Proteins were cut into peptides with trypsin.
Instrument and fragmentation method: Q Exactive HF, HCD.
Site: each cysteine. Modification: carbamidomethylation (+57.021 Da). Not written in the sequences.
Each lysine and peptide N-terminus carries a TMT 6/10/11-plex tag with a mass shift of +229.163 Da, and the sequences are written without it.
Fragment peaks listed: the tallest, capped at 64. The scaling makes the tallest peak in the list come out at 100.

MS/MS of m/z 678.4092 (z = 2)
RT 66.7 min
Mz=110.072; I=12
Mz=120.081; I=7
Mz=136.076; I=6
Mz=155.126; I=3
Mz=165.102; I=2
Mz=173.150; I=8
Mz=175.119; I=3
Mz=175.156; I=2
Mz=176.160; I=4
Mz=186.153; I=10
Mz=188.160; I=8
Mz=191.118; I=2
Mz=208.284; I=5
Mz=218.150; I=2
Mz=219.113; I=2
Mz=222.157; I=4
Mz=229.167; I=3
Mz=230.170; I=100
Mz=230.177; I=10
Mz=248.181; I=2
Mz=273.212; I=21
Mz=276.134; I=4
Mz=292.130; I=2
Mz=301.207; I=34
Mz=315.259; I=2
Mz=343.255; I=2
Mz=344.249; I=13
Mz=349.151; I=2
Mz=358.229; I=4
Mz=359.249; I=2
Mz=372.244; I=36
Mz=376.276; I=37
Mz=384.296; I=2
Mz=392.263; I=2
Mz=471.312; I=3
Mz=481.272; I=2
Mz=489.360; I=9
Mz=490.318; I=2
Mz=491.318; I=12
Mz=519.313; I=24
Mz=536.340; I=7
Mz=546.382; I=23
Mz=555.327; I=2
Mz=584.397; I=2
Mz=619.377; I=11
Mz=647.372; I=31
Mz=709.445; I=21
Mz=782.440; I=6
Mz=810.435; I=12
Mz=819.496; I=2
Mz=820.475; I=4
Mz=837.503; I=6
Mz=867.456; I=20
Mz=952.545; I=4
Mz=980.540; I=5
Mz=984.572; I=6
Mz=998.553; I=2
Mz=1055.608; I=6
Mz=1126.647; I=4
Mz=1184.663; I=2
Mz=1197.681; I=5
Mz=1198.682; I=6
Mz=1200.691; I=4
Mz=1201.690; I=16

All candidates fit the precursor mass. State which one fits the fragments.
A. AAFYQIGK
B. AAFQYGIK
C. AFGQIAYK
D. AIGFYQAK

B, that is, AAFQYGIK.

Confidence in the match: 99%
Assigned peaks: 120.08 [Imm-F], 136.08 [Imm-Y], 191.12 [int AF-CO], 219.11 [int AF], 230.17 [whole tag], 273.21 [a1+], 276.13 [int FQ], 292.13 [int QY], 301.21 [b1+], 344.25 [a2+], 349.15 [int QYG], 359.25 [y1-NH3+], 372.24 [b2+], 376.28 [y1+], 489.36 [y2+], 491.32 [a3+], 519.31 [b3+], 546.38 [y3+], 619.38 [a4+], 647.37 [b4+], 709.45 [y4+], 782.44 [a5+], 810.44 [b5+], 820.48 [y5-NH3+], 837.50 [y5+], 867.46 [b6+], 952.55 [a7+], 980.54 [b7+], 984.57 [y6+], 1055.61 [y7+]